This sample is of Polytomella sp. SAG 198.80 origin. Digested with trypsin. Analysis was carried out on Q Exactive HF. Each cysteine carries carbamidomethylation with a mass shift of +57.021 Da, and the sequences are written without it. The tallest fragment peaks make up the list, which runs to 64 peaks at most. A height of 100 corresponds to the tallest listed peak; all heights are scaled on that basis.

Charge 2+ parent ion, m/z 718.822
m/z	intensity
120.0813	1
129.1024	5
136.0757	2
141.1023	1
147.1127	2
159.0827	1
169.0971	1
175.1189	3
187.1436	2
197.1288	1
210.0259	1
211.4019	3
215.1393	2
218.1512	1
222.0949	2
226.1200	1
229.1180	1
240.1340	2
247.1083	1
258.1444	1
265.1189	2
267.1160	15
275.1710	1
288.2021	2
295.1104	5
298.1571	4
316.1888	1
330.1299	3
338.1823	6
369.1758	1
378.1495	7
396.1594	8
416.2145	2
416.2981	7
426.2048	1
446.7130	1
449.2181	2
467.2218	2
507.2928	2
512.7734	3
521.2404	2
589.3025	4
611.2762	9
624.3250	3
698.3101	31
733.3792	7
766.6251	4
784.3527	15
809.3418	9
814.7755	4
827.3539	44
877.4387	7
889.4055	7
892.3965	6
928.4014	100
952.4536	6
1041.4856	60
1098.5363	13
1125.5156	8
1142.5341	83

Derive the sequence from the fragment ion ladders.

From precursor m/z 718.822 and charge 2+, the neutral mass comes to 1435.629 Da.

Series: y; read from: C-terminus; start: water plus a proton (19.018):
y1 175.1189: +156.1011 = R
y2 338.1823: +163.0634 = Y
y3 467.2218: +129.0395 = E
y5 611.2762: +144.0544 = a gap, perhaps G + S
y6 698.3101: +87.0339 = S
y7 827.3539: +129.0438 = E
y8 928.4014: +101.0475 = T
y9 1041.4856: +113.0842 = L/I
y10 1142.5341: +101.0485 = T
Step from the last y ion to MH+: 294.10 = a gap, perhaps F + M(+15.99), or M + Y

b series read N-terminus first; origin at a proton (1.007):
b2 295.1104: +294.1031 = a gap, perhaps F + M(+15.99), or M + Y
b3 396.1594: +101.0490 = T

Reading, N- to C-terminus: (294.1031 Da)TLTES(144.0544 Da)EYR (unresolved stretches are given as masses). L is written for L/I.

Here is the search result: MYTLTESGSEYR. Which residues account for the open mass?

The gap of 294.1031 is MY, calculated 294.104.
The gap of 144.0544 is GS, calculated 144.053.
The whole peptide comes to 1435.629 Da, against 1435.629 measured.

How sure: 0.99
Marked peaks: y1 at 175.1189, y2 at 338.1823, y3 at 467.2218, y5 at 611.2762, y6 at 698.3101, y7 at 827.3539, y8 at 928.4014, y9 at 1041.4856, y9²⁺ at 521.2404, y10 at 1142.5341, b2 at 295.1104, b3 at 396.1594, y3-H2O at 449.2181, y7-H2O at 809.3418, y10-NH3 at 1125.5156, b3-H2O at 378.1495, a2 at 267.1160, int. TL-CO at 187.1436, int. TL-H2O at 197.1288, int. TL at 215.1393, int. YT-H2O at 247.1083, int. YT at 265.1189, int. TLT at 316.1888, immonium Y at 136.0757
Likely also present: APADSSSPAAEGPAAGSPEAAFAK/3 at m/z 719.68, with y1 at 147.1127, b2 at 169.0971, y2 at 218.1512, b3 at 240.1340, y5 at 507.2928, b9 at 784.3527, y9 at 877.4387